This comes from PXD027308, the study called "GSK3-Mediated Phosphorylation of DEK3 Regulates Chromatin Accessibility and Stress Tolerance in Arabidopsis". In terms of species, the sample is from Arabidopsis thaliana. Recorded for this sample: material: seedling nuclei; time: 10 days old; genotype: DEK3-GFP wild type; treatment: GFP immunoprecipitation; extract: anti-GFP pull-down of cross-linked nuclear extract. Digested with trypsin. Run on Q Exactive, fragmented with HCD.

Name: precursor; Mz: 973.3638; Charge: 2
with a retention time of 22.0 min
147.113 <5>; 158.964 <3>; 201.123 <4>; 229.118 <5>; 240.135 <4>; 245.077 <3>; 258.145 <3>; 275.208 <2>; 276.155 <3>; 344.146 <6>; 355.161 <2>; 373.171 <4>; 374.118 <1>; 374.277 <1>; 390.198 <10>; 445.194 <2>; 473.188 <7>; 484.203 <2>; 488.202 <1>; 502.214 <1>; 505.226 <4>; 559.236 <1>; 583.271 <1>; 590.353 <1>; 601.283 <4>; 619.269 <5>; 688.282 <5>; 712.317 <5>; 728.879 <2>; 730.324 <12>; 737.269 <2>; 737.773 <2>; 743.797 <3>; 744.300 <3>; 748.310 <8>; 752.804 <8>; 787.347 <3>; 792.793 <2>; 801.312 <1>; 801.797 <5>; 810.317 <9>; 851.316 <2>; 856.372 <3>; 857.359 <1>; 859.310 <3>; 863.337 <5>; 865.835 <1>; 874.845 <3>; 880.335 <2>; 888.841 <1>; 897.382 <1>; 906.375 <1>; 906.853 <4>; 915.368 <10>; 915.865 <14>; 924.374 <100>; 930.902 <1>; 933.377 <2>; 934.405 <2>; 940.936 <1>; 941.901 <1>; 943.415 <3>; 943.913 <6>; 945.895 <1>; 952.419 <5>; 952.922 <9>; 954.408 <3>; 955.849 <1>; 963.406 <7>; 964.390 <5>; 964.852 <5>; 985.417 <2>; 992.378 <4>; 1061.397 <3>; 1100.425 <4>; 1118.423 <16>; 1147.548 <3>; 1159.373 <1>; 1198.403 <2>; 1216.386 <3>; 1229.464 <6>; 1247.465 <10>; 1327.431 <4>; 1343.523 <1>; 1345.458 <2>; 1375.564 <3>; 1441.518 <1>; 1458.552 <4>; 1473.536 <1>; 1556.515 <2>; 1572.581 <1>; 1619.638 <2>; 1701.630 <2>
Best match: VEDEKEGS[Phospho]EDENDNEK, confident, 99%
Monoisotopic mass: 1944.7110 Da; Error: +1.1 ppm; Explained intensity: 74%
Ions assigned:
147.113 y1
276.155 y2
390.198 y3
505.226 y4
619.269 y5
748.310 y6
863.337 y7
992.378 y8
1159.373 y9
1216.386 y10
1345.458 y11
1473.536 y12
737.269 y12²⁺
801.797 y13²⁺
859.310 y14²⁺
229.118 b2
344.146 b3
473.188 b4
601.283 b5
730.324 b6
787.347 b7
1198.403 b10
1556.515 b13
258.145 y2-H2O
373.171 y3-NH3
488.202 y4-NH3
1061.397 y9-H3PO4
1118.423 y10-H3PO4
1247.465 y11-H3PO4
1327.431 y11-H2O
1375.564 y12-H3PO4
688.282 y12-H3PO4²⁺
752.804 y13-H3PO4²⁺
792.793 y13-H2O²⁺
1619.638 y14-H3PO4
810.317 y14-H3PO4²⁺
874.845 y15-H3PO4²⁺
583.271 b5-H2O
712.317 b6-H2O
856.372 b8-H3PO4
985.417 b9-H3PO4
1100.425 b10-H3PO4
1229.464 b11-H3PO4
1343.523 b12-H3PO4
1458.552 b13-H3PO4
1572.581 b14-H3PO4
1701.630 b15-H3PO4
851.316 b15-H3PO4²⁺
201.123 a2
445.194 a4
924.374 parent-H3PO4²⁺
964.852 parent-NH3²⁺
245.077 internal-ED
374.118 internal-EDE
502.214 internal-EDEK
737.773 y12²⁺ iso1